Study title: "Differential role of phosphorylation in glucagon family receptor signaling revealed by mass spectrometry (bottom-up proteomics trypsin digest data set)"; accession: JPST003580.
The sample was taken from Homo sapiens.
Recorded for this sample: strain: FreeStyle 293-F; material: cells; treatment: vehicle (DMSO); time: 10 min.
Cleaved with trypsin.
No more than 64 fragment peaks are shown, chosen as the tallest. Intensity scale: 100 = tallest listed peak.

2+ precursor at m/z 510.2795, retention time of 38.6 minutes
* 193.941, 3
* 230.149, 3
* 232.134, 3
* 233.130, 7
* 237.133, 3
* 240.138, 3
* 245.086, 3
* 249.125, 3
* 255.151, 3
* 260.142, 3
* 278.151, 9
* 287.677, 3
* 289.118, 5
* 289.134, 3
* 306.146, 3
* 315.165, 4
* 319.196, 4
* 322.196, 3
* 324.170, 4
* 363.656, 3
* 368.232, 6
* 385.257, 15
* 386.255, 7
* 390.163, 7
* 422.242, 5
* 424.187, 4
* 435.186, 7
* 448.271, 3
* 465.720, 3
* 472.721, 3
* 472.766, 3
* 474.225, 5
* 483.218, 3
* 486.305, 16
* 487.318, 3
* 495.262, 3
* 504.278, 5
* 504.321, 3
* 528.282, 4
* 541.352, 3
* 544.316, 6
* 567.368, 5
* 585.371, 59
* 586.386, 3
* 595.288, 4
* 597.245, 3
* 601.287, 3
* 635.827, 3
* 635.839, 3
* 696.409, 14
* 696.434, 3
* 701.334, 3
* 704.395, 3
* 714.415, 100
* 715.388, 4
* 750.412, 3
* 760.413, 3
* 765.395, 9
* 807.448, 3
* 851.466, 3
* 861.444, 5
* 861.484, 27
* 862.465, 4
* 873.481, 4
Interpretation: [Carbamidomethyl]-TFEVTPIR
ID confidence: high
Other possibilities: none
Elemental formula: C46H74N12O14
Error: -0.3 ppm
Backbone bonds with an ion: 5 of 7
Protein: Delta(14)-sterol reductase LBR (LBR, Q14739)
Location: 196-203
Identified fragments: a2 = 278.151, b2 = 306.146, y3-NH3 = 368.232, y3 = 385.257, y7-H2O++ = 422.242, b3 = 435.186, y4 = 486.305, y5-H2O = 567.368, y5 = 585.371, y6-H2O = 696.409, y6 = 714.415, y7 = 861.484